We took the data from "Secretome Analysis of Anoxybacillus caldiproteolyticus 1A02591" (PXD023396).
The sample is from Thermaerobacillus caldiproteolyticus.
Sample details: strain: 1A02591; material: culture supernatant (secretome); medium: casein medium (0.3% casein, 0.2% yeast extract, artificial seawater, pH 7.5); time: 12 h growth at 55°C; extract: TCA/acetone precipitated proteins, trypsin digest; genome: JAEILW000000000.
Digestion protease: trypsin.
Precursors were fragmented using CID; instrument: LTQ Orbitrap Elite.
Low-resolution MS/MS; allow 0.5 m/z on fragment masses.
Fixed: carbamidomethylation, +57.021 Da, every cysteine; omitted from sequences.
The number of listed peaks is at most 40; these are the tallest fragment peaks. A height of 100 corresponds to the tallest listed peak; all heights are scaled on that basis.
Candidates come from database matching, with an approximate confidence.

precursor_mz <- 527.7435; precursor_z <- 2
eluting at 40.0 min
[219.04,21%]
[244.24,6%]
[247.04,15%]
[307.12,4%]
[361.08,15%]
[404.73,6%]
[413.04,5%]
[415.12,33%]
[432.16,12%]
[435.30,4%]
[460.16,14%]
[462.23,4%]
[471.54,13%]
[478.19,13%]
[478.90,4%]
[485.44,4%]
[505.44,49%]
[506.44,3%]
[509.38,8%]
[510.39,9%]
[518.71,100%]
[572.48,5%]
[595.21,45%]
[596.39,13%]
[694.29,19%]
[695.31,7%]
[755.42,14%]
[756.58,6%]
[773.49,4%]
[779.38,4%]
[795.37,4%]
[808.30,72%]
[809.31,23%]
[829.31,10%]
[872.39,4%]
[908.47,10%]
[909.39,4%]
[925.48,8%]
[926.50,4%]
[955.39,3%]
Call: VFNVCQCK
Estimated confidence: firm
PTMs: only the fixed ones | Formula: C44H71N13O13S2 | Calculated monoisotopic mass: 1053.4736 Da | Mass error: -1.1 ppm | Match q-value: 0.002 | Source protein: GMP synthase [glutamine-hydrolyzing] (guaA, A0A7V9ZA55) | Order not shown by the fragments: none
Assigned peaks:
| m/z | ion |
|---|---|
| 307.12 | y2 +CK |
| 435.30 | y3 +Q |
| 595.21 | y4 +C |
| 694.29 | y5 +V |
| 808.30 | y6 +N |
| 404.73 | y6^2 |
| 955.39 | y7 +F |
| 478.19 | y7^2 |
| 247.04 | b2 +VF |
| 361.08 | b3 +N |
| 460.16 | b4 +V |
| 908.47 | b7 +CQC |
| 219.04 | a2 |
| 432.16 | a4 |
| 518.71 | precursor-H2O^2 |
| 596.39 | y4 isotope |
| 695.31 | y5 isotope |
| 809.31 | y6 isotope |
| 909.39 | b7 isotope |